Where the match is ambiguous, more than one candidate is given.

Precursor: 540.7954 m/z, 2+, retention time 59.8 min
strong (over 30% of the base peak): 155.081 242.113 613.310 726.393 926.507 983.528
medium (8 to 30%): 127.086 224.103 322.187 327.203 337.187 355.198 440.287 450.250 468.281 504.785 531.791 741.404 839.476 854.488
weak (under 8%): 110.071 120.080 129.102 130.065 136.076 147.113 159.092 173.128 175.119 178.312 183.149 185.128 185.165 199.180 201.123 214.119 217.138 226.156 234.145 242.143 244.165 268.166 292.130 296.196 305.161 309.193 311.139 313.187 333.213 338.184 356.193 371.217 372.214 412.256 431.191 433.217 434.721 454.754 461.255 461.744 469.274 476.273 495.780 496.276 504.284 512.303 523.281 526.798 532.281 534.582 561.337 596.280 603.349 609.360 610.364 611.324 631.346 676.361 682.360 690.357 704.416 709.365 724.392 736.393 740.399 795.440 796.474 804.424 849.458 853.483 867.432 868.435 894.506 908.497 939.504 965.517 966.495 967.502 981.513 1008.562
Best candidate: PGSLLYQFR
Match confidence: 99%
Modifications: none
Formula: C51H77N13O13
Mass error: -0.1 ppm
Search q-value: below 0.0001
Precursor neutral mass: 1079.576 Da
Order not fixed by the main ion series: none
Peak identities: F immonium (120.080); a(2) (127.086); Y immonium (136.076); b(2) (155.081); int. SL-CO (173.128); y(1) (175.119); int. SL (201.123); a(3) (214.119); b(3)-H2O (224.103); b(3) (242.113); int. YQ (292.130); y(2)-NH3 (305.161); y(2) (322.187); a(4) (327.203); b(4)-H2O (337.187); b(4) (355.198); y(3)-NH3 (433.217); a(5) (440.287); y(3) (450.250); y(7)-H2O^2 (454.754); b(5) (468.281); p-H2O^2 (531.791); p-NH3^2 (532.281); y(4)-NH3 (596.280); a(6) (603.349); y(4) (613.310); b(6) (631.346); y(5)-NH3 (709.365); y(5) (726.393); y(6) (839.476); y(7)-H2O (908.497); y(7) (926.507); y(8)-H2O (965.517); y(8)-NH3 (966.495); y(8) (983.528)

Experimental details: Species in the dataset: Yarrowia lipolytica and Rhodotorula toruloides. Conditions of this sample: strain: IFO0880; material: cells; method: label-free data-dependent acquisition, Orbitrap Fusion Lumos. Protease used: trypsin. Which fragmentation method? HCD.